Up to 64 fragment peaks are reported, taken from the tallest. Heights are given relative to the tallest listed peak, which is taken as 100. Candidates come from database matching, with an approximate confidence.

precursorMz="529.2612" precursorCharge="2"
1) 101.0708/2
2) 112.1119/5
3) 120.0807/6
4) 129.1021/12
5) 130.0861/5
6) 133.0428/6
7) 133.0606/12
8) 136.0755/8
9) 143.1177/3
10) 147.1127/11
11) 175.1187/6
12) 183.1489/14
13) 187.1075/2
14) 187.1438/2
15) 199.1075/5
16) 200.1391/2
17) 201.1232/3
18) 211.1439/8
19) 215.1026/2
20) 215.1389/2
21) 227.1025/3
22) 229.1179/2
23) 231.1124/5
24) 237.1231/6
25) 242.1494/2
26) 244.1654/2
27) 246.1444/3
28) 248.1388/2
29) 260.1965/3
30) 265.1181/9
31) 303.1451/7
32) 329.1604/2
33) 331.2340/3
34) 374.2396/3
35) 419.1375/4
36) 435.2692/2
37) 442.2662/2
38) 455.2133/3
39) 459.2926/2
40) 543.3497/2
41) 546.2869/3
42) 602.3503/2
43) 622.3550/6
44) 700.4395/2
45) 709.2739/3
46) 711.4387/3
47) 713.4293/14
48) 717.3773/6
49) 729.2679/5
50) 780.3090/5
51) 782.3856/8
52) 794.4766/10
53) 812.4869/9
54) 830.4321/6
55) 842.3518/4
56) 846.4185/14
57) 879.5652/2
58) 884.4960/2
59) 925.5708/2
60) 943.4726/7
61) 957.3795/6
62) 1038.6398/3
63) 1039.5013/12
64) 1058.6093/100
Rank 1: QFC[+57.0215]YQALK (confidence 0.99)
Modifications: carbamidomethylation on C3; Chemical formula: C48H72N12O13S; Calculated mass: 1056.5063 Da; Mass error: +1.5 ppm; Explained intensity: 21%; Backbone bonds with an ion: 6 of 7; Precursor neutral mass: 1056.508 Da; Order not fixed by the main ion series: Q1-F2
Ion assignments:
y1-H2O	129.1021
y1	147.1127
immonium Y	136.0755
y6	782.3856
immonium C(cam)	133.0428
y5	622.3550
immonium F	120.0807
y1-NH3	130.0861
b6-H2O	780.3090
b3-NH3	419.1375
b5-H2O	709.2739
y3	331.2340
y2	260.1965
y4	459.2926
a1	101.0708
a2	248.1388
y4-NH3	442.2662

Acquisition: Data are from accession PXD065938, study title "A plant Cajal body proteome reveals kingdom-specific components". The sample was prepared from Nicotiana benthamiana. Sample details: material: leaf nuclear fractions and isolated Cajal bodies; extract: fluorescence-activated sorted nuclei and particles, crosslink reversed; method: label-free, Orbitrap Exploris 480, top20 HCD; pooled peak list. Peptides were generated by digestion with trypsin. Fragments with a clear isotope pattern were recalculated as singly charged ions.